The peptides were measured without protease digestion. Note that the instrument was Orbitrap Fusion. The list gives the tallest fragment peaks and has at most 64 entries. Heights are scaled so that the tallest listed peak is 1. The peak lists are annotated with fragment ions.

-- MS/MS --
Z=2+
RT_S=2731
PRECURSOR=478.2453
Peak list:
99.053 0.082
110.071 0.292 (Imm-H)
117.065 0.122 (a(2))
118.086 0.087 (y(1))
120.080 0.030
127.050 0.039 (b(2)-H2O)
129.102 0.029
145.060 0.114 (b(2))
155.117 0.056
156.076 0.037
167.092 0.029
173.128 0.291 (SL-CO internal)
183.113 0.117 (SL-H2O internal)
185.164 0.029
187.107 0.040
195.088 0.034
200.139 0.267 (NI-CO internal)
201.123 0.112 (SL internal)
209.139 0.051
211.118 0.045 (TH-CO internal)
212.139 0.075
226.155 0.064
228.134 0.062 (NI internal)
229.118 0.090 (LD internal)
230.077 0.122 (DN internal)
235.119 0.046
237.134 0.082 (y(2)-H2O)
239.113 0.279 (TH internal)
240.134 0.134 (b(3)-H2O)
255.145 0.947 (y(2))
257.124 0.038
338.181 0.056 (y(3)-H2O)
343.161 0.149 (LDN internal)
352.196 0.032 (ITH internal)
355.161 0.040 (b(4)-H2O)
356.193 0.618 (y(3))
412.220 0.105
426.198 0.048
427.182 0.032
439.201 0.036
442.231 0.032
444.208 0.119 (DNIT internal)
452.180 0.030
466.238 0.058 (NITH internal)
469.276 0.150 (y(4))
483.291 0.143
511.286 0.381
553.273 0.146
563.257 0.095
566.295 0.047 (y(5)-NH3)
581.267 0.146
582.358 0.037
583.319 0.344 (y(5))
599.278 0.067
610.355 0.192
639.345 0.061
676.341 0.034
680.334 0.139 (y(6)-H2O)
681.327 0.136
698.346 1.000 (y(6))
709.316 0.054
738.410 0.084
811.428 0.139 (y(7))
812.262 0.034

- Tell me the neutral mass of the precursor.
  954.476 Da, the result of (m/z minus 1.00728) times 2.

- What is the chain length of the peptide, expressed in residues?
  The peptide is 9 residues long.

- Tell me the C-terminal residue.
  Residue: valine (V).

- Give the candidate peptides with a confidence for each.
  GSLDNITHV (prob. 99%)

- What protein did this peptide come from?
  Microtubule-associated protein tau (MAPT, P10636), residues 672 to 680.

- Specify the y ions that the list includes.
  y1, y2, y3, y4, y5, y6 and y7.

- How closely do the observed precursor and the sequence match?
  Theoretical m/z 478.2458; mass error -1.1 ppm.

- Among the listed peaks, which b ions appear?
  b2.